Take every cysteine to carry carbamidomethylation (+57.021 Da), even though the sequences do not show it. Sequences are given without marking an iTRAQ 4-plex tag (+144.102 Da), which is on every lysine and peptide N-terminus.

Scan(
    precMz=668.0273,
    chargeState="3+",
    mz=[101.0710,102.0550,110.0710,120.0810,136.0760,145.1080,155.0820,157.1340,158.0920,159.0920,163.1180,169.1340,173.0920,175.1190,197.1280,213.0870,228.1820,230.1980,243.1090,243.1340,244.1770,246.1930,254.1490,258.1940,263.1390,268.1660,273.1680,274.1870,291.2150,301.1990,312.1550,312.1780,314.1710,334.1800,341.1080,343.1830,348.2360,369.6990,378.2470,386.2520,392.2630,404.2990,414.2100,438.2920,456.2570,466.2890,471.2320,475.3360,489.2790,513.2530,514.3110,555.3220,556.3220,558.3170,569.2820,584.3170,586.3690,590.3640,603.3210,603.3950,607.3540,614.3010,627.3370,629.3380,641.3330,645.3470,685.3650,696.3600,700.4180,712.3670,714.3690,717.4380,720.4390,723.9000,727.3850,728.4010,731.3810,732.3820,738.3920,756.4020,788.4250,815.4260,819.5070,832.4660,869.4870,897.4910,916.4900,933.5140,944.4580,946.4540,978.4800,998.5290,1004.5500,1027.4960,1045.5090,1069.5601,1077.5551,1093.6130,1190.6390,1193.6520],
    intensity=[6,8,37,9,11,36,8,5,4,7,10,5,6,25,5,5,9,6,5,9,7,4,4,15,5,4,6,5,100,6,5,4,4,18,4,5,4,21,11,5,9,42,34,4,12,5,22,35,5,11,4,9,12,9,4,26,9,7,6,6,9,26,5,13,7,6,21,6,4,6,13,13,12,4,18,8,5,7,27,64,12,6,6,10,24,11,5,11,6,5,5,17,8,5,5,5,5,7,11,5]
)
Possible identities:
1. GPDGLTALEATDNQAIK (99%)
PTMs: only the fixed ones
Elemental formula: C80[13C]6H144N22[15N]2O30
Calculated monoisotopic mass: 2001.0622 Da
Mass error: -1.1 ppm
Matched intensity: 50%
Source protein: Myotrophin (Mtpn, P62774)
Taxon: Mus musculus
Interpreted peaks: 101.0710 = Imm-Q, 102.0550 = Imm-E, 145.1080 = cleaved tag, 155.0820 = int. TA-H2O, 173.0920 = int. TA, 213.0870 = int. PD, 243.1090 = int. NQ, 243.1340 = int. LE, 274.1870 = y1-NH3, 291.2150 = y1, 314.1710 = int. ALE, 404.2990 = y2, 414.2100 = b3, 471.2320 = b4, 475.3360 = y3, 556.3220 = a5, 584.3170 = b5, 586.3690 = y4-NH3, 603.3950 = y4, 685.3650 = b6, 700.4180 = y5-NH3, 717.4380 = y5, 738.3920 = b7-H2O, 756.4020 = b7, 832.4660 = y6, 869.4870 = b8, 916.4900 = y7-NH3, 933.5140 = y7, 998.5290 = b9, 1004.5500 = y8, 1069.5601 = b10

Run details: Taxonomy: Mus musculus. The protein sample was treated with trypsin for digestion. The instrument was Q Exactive.